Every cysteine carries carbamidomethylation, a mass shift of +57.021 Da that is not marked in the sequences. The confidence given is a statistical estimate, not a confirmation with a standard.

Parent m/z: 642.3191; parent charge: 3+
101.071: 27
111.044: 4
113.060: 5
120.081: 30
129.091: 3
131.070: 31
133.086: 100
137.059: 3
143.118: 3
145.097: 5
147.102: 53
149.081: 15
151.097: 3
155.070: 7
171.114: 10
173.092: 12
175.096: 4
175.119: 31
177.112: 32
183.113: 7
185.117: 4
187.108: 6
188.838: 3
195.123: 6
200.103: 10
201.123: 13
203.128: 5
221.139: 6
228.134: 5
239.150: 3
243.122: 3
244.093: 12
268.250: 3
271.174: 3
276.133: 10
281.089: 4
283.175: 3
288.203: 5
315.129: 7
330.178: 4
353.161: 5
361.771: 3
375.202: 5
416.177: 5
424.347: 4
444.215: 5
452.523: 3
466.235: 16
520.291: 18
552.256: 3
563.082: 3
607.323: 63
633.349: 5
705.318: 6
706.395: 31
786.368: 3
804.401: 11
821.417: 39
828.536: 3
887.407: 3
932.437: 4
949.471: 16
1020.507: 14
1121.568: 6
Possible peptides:
1. IGDGSFQVTAQDVSTMIR	70%
2. IGDGSFQVTAQDVSTMLR	30%
The sequence fits with Ile and with Leu.
Interpreted peaks, taking the likeliest candidate: 101.071: imm Q, 120.081: imm F, 143.118: a_2, 145.097: internal-TA-CO, 171.114: b_2, 173.092: internal-TA, 175.119: y_1, 183.113: internal-VT-H2O, 187.108: internal-VS, 200.103: internal-AQ, 201.123: internal-VT, 228.134: internal-QV, 244.093: internal-QD, 271.174: y_2-NH3, 276.133: internal-FQ, 288.203: y_2, 315.129: internal-AQD, 375.202: internal-FQV, 416.177: internal-TAQD, 466.235: y_8-H2O^2, 520.291: y_4, 607.323: y_5, 705.318: b_7, 706.395: y_6, 786.368: b_8-H2O, 804.401: b_8, 821.417: y_7, 932.437: y_8-NH3, 949.471: y_8, 1020.507: y_9, 1121.568: y_10

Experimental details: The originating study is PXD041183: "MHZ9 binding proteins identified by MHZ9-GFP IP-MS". Organism(s): Oryza sativa. Digest: trypsin. Mass spectrometer used: Q Exactive.